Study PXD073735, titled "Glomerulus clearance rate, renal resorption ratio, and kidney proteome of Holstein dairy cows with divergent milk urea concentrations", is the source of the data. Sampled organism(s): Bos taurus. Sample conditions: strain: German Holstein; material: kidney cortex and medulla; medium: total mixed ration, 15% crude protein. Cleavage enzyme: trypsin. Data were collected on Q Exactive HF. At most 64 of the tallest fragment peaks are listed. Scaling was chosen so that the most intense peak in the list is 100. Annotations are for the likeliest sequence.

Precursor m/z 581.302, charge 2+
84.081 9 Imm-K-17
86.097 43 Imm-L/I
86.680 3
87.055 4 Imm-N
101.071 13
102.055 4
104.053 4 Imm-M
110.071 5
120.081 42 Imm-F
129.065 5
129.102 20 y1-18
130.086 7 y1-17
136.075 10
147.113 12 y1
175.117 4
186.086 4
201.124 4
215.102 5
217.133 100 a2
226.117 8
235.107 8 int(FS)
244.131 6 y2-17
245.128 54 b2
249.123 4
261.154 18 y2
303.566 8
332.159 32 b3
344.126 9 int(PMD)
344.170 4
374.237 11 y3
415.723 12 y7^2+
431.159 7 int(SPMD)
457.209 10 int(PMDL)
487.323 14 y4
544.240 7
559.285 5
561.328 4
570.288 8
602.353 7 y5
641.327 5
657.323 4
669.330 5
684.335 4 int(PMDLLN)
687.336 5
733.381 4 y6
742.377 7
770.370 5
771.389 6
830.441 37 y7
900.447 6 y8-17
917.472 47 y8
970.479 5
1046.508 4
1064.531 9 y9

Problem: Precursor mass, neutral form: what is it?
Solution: Mass (neutral) 1160.589 Da, computed as (m/z − 1.00728) × 2.

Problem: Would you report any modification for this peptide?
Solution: No, none.

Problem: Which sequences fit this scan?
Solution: PFSPMDLLNK, 99%

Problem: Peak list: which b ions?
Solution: b2 and b3.